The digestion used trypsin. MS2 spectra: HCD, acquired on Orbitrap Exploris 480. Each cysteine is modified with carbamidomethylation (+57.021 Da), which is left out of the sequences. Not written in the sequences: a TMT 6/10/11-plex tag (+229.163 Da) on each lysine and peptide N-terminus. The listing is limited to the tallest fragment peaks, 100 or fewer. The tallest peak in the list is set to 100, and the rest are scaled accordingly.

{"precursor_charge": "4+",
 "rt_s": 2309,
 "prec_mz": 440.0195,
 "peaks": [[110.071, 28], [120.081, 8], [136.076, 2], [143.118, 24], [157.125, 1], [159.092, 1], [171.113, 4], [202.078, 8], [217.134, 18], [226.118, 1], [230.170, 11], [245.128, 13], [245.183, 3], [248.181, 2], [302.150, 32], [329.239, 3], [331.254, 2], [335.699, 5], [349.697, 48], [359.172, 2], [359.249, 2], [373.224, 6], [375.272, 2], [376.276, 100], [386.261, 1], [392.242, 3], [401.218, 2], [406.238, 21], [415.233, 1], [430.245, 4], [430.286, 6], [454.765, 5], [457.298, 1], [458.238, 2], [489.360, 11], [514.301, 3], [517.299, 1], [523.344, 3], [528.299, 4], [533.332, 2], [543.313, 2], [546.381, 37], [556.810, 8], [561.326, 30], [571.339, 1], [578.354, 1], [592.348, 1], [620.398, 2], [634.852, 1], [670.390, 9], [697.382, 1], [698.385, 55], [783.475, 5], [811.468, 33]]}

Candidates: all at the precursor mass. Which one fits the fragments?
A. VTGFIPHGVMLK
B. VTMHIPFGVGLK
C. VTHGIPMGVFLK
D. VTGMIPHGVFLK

B.

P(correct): 0.99
Peak labels:
376.28	y1
698.39	b4
349.70	b4^2
546.38	y3
811.47	b5
302.15	internal PFG
561.33	b3
110.07	imm H
143.12	internal GL-CO
406.24	b5^2
217.13	internal PF-CO
245.13	internal PF
489.36	y2
230.17	whole tag
670.39	a4
556.81	b8^2
120.08	imm F
430.29	b2
454.77	b6^2
783.48	a5
171.11	internal GL
528.30	b7^2
329.24	b1
245.18	y2^2
543.31	b3-H2O
533.33	a3
359.25	y1-NH3
458.24	internal PFGVG
401.22	internal PFGV
415.23	internal IPFG
634.85	b10^2